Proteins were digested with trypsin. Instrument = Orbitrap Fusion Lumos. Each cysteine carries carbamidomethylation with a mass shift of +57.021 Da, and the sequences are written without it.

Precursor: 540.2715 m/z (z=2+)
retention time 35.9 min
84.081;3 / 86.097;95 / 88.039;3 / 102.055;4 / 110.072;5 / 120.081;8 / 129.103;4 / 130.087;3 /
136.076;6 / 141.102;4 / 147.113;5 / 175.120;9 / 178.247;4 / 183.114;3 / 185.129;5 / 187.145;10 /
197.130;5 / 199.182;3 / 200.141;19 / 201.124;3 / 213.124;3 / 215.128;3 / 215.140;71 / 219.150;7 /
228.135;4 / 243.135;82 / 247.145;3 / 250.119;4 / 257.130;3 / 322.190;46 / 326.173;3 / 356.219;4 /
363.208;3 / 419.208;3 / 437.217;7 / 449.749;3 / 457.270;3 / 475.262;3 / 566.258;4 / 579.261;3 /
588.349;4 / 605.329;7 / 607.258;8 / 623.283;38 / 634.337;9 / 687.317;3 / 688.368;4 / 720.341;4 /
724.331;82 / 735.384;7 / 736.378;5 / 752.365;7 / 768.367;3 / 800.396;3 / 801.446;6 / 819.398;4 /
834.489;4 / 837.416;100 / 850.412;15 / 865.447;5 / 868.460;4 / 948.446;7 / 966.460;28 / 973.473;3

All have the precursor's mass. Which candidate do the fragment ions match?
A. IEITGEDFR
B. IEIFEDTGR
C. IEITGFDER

Candidate A. Matched ions (b and y): 12 for A, 7 for B and 10 for C.

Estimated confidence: 99%
Annotated peaks: {"175.120": "y1", "322.190": "y2", "437.217": "y3", "566.258": "y4", "623.283": "y5", "724.331": "y6", "837.416": "y7", "419.208": "y7^2", "966.460": "y8", "243.135": "b2", "356.219": "b3", "457.270": "b4", "819.398": "y7-H2O", "948.446": "y8-H2O", "215.140": "a2", "86.097": "L/I immonium", "88.039": "D immonium", "102.055": "E immonium", "120.081": "F immonium"}